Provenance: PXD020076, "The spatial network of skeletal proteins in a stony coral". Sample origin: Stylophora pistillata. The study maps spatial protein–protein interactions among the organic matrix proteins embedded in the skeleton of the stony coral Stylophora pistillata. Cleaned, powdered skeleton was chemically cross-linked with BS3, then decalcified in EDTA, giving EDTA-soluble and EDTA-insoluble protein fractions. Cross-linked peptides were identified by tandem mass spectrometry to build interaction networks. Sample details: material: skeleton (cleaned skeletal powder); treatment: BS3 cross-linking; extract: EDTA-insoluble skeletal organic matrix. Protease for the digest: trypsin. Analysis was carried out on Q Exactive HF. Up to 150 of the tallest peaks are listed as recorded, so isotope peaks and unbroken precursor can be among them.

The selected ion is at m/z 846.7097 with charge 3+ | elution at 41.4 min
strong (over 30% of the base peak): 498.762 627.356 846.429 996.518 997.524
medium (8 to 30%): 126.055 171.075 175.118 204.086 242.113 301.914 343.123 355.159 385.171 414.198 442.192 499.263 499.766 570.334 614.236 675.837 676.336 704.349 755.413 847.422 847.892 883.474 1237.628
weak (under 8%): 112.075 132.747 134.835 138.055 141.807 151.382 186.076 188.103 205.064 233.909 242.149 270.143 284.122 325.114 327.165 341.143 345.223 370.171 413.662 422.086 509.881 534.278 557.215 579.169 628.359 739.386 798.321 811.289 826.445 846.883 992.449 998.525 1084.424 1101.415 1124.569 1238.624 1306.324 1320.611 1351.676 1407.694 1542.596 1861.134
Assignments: 175.118 = y(1), 345.223 = y(3), 570.334 = y(5), 627.356 = y(6), 755.413 = y(7), 826.445 = y(8), 883.474 = y(9), 996.518 = y(10), 498.762 = y(10)^2, 534.278 = y(11)^2, 1124.569 = y(12), 1237.628 = y(13), 675.837 = y(14)^2, 1407.694 = y(15), 704.349 = y(15)^2, 343.123 = b(4), 442.192 = b(5), 557.215 = b(6), 614.236 = b(7), 798.321 = b(9), 1542.596 = b(17), 325.114 = b(4)-18, 414.198 = a(5), 171.075 = internal-P[Oxidation]G, 205.064 = internal-M[Oxidation]G, 242.113 = internal-GPS, 270.143 = internal-P[Oxidation]GV, 284.122 = internal-GP[Oxidation]P[Oxidation], 341.143 = internal-GP[Oxidation]P[Oxidation]G, 355.159 = internal-P[Oxidation]P[Oxidation]GA, 370.171 = internal-P[Oxidation]GAQ, 385.171 = internal-DP[Oxidation]GV, 499.263 = y(10)^2 iso1, 499.766 = y(10)^2 iso2, 628.359 = y(6) iso1, 676.336 = y(14)^2 iso1, 997.524 = y(10) iso1, 998.525 = y(10) iso2, 1238.624 = y(13) iso1
Call: GDP[Oxidation]GVDGPSGEM[Oxidation]GP[Oxidation]P[Oxidation]GAP[Oxidation]GAQGPQGLR
Match confidence: leaning